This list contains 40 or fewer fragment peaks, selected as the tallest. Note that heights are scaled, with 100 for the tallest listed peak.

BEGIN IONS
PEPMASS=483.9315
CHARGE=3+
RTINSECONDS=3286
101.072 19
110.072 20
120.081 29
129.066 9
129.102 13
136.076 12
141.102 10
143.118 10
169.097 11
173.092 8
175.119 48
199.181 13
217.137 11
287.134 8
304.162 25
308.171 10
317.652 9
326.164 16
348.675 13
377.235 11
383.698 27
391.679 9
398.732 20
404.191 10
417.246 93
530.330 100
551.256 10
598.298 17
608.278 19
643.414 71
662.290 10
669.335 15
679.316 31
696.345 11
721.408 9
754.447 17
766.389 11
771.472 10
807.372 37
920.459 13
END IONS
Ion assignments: imm(Q) at 101.072, imm(H) at 110.072, internal GA at 129.066, a(2) at 143.118, y(1) at 175.119, y(2)-NH3 at 287.134, y(2) at 304.162, b(3) at 308.171, y(6)-H2O++ at 377.235, b(8)++ at 404.191, y(3) at 417.246, y(4) at 530.330, b(5) at 551.256, b(6) at 608.278, y(5) at 643.414, b(7)-NH3 at 662.290, b(7) at 679.316, y(6)-NH3 at 754.447, y(6) at 771.472, b(8) at 807.372, b(9) at 920.459
Plausible peptides:
1. GLHNEGAQLLLER, probability 99%
Chemical formula: C62H104N20O20 | Monoisotopic mass: 1448.7736 Da | Error: -0.6 ppm | Explained intensity: 69% | Bonds covered: 9 of 12 | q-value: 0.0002 | Stretches of unproven order: G1-H3, N4-E5

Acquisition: The sample was taken from Methylocystis hydrogenophila. Digestion of the proteins employed trypsin. Analysis was carried out on Q Exactive.